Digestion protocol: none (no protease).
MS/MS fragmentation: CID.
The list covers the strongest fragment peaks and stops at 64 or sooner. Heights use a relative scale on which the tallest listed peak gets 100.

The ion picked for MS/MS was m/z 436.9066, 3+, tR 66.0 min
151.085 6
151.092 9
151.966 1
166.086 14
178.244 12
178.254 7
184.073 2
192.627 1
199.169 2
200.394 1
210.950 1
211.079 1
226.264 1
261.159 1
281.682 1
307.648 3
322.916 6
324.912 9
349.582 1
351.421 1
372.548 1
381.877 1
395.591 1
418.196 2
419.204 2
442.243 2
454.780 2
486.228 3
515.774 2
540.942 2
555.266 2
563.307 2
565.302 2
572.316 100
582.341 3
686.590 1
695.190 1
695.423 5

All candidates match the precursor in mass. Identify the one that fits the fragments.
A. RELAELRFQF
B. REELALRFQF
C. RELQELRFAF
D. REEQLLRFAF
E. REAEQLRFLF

Option E. The b and y ions that match come to 2 for A, 2 for B, 2 for C, 2 for D and 8 for E.

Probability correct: 99%
Labelled peaks: 572.316 b9(2+) | 166.086 y1 | 695.423 y5 | 307.648 b5(2+) | 582.341 y4 | 486.228 b4 | 515.774 b8(2+) | 442.243 b7(2+) | 563.307 b9-H2O(2+) | 261.159 y2-H2O